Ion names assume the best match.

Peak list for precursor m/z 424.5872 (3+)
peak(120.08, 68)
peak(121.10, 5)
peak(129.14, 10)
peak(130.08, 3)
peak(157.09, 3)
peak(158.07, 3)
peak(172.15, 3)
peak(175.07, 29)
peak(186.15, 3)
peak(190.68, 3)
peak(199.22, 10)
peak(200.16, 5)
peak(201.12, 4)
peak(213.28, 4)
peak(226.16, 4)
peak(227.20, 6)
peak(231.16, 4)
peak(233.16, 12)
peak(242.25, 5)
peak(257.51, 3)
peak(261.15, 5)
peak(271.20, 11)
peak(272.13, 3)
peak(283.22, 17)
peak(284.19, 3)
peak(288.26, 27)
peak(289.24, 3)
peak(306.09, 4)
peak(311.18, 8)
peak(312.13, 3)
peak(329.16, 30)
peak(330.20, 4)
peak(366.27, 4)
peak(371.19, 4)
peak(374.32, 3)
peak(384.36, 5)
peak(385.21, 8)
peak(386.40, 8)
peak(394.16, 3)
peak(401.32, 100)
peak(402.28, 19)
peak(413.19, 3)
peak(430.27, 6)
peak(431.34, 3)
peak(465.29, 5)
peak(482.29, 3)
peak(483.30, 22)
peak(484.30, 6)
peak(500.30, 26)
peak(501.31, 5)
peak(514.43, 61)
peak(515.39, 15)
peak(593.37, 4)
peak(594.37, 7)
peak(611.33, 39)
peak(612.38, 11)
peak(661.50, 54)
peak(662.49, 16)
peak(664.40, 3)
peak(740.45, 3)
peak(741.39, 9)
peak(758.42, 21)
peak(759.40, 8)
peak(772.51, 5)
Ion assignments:
120.08,immonium F
172.15,a2
175.07,y1
233.16,b5-18^2
242.25,b5^2
271.20,y2-17
288.26,y2
311.18,b3-18
329.16,b3
401.32,y3
402.28,y3 isotope
465.29,b5-18
483.30,b5
484.30,b5 isotope
514.43,y4
515.39,y4 isotope
593.37,b6-18
611.33,b6
612.38,b6 isotope
661.50,y5
662.49,y5 isotope
740.45,b7-18
741.39,b7-17
758.42,b7
759.40,b7 isotope
ID: KAEPGQFIILR, confident, 99%
Mods: none | Monoisotopic mass: 1270.7398 Da | Precursor mass error: +0.0 ppm | Matched intensity: 74% | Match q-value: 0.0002 | Order not shown by the fragments: K1-E3, P4-G5

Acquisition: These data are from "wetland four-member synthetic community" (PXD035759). Sample conditions: organism: Ruminiclostridium cellulolyticum + Desulfovibrio vulgaris + Methanospirillum hungatei + Methanosaeta concilii; strain: H10 + Hildenborough + JF-1 + GP6; material: cells (quad-culture cell pellet); medium: modified VM medium with 10 g/L cellulose. The sample was digested using trypsin. Which instrument and fragmentation? LTQ Orbitrap Elite and HCD. Fragment m/z values are accurate only to about 0.5.